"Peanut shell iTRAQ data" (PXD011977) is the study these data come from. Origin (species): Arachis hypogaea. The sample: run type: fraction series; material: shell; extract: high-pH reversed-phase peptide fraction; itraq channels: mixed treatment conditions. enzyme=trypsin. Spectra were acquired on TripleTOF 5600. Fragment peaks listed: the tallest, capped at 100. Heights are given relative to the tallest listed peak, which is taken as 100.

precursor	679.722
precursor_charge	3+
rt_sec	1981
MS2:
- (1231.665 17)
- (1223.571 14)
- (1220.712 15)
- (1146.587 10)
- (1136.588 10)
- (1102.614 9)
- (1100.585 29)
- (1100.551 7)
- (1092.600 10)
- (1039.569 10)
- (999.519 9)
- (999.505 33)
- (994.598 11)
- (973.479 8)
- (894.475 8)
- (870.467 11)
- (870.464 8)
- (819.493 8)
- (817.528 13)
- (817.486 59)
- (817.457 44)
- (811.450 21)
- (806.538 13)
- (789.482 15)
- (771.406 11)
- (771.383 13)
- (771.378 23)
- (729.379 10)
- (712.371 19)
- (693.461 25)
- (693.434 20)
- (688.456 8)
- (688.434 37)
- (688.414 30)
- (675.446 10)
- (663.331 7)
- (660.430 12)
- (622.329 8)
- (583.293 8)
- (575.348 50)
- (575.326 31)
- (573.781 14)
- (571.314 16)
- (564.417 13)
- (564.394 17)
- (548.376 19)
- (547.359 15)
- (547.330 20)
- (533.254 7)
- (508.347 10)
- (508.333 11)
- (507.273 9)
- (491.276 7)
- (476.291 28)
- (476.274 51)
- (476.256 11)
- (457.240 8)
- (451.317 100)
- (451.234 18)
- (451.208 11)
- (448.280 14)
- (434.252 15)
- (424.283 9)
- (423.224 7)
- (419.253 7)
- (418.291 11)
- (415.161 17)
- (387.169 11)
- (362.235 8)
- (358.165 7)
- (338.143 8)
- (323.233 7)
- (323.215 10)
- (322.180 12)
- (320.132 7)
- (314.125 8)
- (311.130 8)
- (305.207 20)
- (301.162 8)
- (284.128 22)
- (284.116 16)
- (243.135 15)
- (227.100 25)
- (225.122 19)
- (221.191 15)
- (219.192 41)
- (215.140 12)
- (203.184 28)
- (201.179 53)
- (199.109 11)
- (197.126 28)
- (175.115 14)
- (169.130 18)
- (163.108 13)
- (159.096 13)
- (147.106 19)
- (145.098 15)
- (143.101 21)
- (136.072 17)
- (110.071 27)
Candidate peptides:
1) [iTRAQ8plex]-GNVLEPEGMIEIK[iTRAQ8plex]: confident
Modified residues: an iTRAQ 8-plex tag on the N-terminus and an iTRAQ 8-plex tag on K13
Chemical formula: C76[13C]14H153N21[15N]2O27S
Cleavages seen: 11 of 12
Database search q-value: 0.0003
Measured neutral mass: 2036.144 Da
What each peak is: 284.13 is int(PEG), 362.24 is b1, 448.28 is a2, 451.32 is y1, 476.27 is b2, 547.36 is a3, 564.39 is y2, 575.35 is b3, 675.45 is y3-H2O, 688.43 is b4, 693.43 is y3, 789.48 is a5, 806.54 is y4, 817.49 is b5, 994.60 is y6, 1100.59 is b8